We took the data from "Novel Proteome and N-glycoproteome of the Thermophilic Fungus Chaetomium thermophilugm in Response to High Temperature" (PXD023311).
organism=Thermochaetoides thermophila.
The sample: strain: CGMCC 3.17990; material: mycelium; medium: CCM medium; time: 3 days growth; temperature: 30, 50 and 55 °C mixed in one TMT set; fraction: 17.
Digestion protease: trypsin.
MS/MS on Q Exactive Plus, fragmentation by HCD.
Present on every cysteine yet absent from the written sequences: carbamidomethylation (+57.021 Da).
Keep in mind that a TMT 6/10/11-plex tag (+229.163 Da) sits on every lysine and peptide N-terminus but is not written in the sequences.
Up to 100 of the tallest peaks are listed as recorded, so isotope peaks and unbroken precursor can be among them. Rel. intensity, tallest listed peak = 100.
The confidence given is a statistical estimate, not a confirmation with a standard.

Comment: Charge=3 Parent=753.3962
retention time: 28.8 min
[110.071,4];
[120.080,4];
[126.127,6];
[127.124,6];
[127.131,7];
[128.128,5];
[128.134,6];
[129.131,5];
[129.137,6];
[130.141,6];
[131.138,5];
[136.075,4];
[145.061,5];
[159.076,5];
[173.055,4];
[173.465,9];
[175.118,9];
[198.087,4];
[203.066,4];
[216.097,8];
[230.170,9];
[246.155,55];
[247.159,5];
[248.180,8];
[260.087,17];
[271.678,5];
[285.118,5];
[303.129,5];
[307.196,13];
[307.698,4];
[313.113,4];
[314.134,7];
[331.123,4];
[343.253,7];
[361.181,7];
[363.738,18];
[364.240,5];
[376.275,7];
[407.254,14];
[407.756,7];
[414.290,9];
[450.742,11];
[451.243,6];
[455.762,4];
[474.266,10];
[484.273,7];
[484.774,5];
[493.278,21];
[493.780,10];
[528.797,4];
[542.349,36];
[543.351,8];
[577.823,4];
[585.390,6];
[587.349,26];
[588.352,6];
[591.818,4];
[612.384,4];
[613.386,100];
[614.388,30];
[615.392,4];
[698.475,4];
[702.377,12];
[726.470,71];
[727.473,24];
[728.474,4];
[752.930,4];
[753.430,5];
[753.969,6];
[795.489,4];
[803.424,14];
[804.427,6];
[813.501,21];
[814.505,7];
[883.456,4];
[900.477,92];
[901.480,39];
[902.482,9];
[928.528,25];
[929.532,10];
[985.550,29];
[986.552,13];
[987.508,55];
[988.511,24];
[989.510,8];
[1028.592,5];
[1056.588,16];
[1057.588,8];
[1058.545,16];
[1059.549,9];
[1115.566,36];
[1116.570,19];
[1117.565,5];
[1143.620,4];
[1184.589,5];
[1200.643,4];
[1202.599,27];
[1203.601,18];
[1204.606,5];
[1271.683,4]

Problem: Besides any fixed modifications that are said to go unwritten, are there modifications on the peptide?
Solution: Modifications to report: none.

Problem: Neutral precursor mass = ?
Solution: Take the m/z, subtract 1.00728, multiply what remains by 3, and you get 2257.167 Da.

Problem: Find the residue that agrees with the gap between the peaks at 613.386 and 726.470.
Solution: The separation is 113.084, consistent with leucine or isoleucine (L/I) at residue mass 113.084.

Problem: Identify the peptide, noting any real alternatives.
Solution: LAQALSDGASGASPTDILDAR
ID confidence: 99%

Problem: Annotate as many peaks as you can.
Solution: 175.118 y1; 246.155 y2; 361.181 y3; 474.266 y4; 587.349 y5; 702.377 y6; 803.424 y7; 900.477 y8; 450.742 y8 2+; 987.508 y9; 1058.545 y10; 1115.566 y11; 1202.599 y12; 343.253 b1; 414.290 b2; 542.349 b3; 613.386 b4; 726.470 b5; 813.501 b6; 928.528 b7; 985.550 b8; 1056.588 b9; 1143.620 b10; 1200.643 b11; 1271.683 b12; 883.456 y8-NH3; 1184.589 y12-H2O; 795.489 b6-H2O; 585.390 a4; 698.475 a5; 1028.592 a9; 145.061 int(SG); 159.076 int(AS); 173.055 int(DG); 198.087 int(GAS-H2O); 203.066 int(SD); 216.097 int(GAS); 260.087 int(SDG); 303.129 int(SGAS); 314.134 int(PTD); 331.123 int(SDGA); 230.170 tag ion; 126.127 reporter ion; 127.124 reporter ion; 127.131 reporter ion; 128.128 reporter ion; 128.134 reporter ion; 129.131 reporter ion; 129.137 reporter ion; 130.141 reporter ion; 131.138 reporter ion; 247.159 y2 isotope; 451.243 y8 2+ isotope; 543.351 b3 isotope; 588.352 y5 isotope; 614.388 b4 isotope; 615.392 b4 2nd isotope; 727.473 b5 isotope; 728.474 b5 2nd isotope; 804.427 y7 isotope; 814.505 b6 isotope; 901.480 y8 isotope; 902.482 y8 2nd isotope; 929.532 b7 isotope; 986.552 b8 isotope; 988.511 y9 isotope; 989.510 y9 2nd isotope; 1057.588 b9 isotope; 1059.549 y10 isotope; 1116.570 y11 isotope; 1117.565 y11 2nd isotope; 1203.601 y12 isotope; 1204.606 y12 2nd isotope

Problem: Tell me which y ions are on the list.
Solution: y1, y2, y3, y4, y5, y6, y7, y8, y9, y10, y11 and y12.

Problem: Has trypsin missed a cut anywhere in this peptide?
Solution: Zero missed sites.